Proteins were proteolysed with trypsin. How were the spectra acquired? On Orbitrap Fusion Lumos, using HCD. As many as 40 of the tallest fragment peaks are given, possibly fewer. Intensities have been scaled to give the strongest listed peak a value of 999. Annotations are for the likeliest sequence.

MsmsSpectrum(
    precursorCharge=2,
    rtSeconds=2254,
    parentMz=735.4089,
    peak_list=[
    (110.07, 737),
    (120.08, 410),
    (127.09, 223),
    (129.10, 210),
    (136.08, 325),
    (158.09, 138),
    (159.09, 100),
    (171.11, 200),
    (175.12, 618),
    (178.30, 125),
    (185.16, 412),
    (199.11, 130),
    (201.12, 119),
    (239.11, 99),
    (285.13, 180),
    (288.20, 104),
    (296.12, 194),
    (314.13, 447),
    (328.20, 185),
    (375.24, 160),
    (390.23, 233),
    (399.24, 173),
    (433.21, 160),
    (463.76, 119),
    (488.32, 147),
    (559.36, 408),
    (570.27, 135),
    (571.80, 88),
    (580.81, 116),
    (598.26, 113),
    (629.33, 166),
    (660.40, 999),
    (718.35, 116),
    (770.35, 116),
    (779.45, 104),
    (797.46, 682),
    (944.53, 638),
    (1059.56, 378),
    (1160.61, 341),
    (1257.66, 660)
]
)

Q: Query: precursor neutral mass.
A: 1468.803 Da; that is (m/z − 1.00728) times 2.

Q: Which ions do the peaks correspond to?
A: 110.07 (Imm-H); 120.08 (Imm-F); 158.09 (y1-NH3); 171.11 (int(PT-CO)); 175.12 (y1); 185.16 (a2); 199.11 (int(PT)); 201.12 (int(IS)); 239.11 (int(HT)); 285.13 (int(FH)); 288.20 (y2); 296.12 (int(PTD-H2O)); 314.13 (int(PTD)); 375.24 (y3); 390.23 (y7-H2O 2+); 399.24 (y7 2+); 463.76 (y8-H2O 2+); 488.32 (y4); 559.36 (y5); 571.80 (y10-H2O 2+); 580.81 (y10 2+); 598.26 (int(PTDFH)); 629.33 (y11 2+); 660.40 (y6); 779.45 (y7-H2O); 797.46 (y7); 944.53 (y8); 1059.56 (y9); 1160.61 (y10); 1257.66 (y11)

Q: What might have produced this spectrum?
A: IVPTDFHTAISLR
Posterior probability: 99%

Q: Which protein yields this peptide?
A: Hemocytin (O3P69_017069, A0AAW0TU39), residues 2314 to 2326 (other genes whose proteins hold it: 1).

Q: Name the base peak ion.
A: m/z 660.40 is y6: the last 6 residues (TAISLR), charge 1+.

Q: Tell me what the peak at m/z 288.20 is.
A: The identity of the m/z 288.20 peak is y2: the last 2 residues (LR), charge 1+.